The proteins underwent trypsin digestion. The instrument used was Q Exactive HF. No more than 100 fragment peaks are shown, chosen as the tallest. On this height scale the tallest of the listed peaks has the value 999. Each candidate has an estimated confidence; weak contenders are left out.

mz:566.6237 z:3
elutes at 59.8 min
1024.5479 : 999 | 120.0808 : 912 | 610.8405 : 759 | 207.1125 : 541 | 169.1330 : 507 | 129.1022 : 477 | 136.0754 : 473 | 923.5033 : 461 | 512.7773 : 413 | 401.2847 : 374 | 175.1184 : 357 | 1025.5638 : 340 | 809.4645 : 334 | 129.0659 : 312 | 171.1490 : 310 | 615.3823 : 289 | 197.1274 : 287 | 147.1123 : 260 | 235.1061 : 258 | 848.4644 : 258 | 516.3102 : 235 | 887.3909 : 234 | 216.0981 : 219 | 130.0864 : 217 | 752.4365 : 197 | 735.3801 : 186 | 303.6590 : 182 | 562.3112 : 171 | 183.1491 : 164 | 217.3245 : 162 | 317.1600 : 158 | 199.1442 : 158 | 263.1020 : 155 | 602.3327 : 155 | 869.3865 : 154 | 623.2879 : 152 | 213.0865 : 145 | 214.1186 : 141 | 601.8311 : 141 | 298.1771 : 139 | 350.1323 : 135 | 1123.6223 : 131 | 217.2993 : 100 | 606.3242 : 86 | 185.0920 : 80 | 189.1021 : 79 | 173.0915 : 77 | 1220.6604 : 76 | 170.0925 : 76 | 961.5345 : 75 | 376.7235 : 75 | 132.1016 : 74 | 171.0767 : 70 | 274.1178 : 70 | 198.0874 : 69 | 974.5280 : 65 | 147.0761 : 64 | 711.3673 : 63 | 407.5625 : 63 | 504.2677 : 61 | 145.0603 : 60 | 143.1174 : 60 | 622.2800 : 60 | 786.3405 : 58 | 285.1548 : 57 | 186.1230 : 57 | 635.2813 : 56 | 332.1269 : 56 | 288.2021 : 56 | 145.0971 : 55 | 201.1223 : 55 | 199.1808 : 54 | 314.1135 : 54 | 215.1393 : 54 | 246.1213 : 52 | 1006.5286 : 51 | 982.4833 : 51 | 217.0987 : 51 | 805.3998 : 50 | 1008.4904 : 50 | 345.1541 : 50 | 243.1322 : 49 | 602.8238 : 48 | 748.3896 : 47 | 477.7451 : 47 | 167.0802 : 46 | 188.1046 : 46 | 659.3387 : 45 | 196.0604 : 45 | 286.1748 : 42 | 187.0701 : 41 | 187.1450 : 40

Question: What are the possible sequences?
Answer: AGSFDPVTNGHVDIIR
Confidence: very strong, 99%

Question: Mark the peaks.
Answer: y1 at 175.1184 | y2 at 288.2021 | y3 at 401.2847 | y4 at 516.3102 | y5 at 615.3823 | y6 at 752.4365 | y6++ at 376.7235 | y7 at 809.4645 | y8 at 923.5033 | y9 at 1024.5479 | y9++ at 512.7773 | y10 at 1123.6223 | y10++ at 562.3112 | y11 at 1220.6604 | y11++ at 610.8405 | b2 at 129.0659 | b3 at 216.0981 | y9-H2O at 1006.5286 | y9-NH3++ at 504.2677 | y11-H2O++ at 601.8311 | y11-NH3++ at 602.3327 | y12-H2O++ at 659.3387 | y15-NH3++ at 805.3998 | b3-H2O at 198.0874 | b4-H2O at 345.1541 | a3 at 188.1046 | internal GS at 145.0603 | internal PV-CO at 169.1330 | internal DP-CO at 185.0920 | internal PV at 197.1274 | internal VT at 201.1223 | internal SF-CO at 207.1125 | internal DP at 213.0865 | internal SF-H2O at 217.0987 | internal SF at 235.1061 | internal FD at 263.1020 | internal PVT at 298.1771 | internal SFD at 350.1323 | immonium F at 120.0808

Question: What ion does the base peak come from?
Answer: The ion observed at m/z 1024.5479 is y9. It represents the last 9 residues (TNGHVDIIR), charge 1+.

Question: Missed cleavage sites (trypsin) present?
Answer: There are none.

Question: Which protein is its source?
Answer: Phosphopantetheine adenylyltransferase (coaD, Q8DVH2), residues 9 to 24.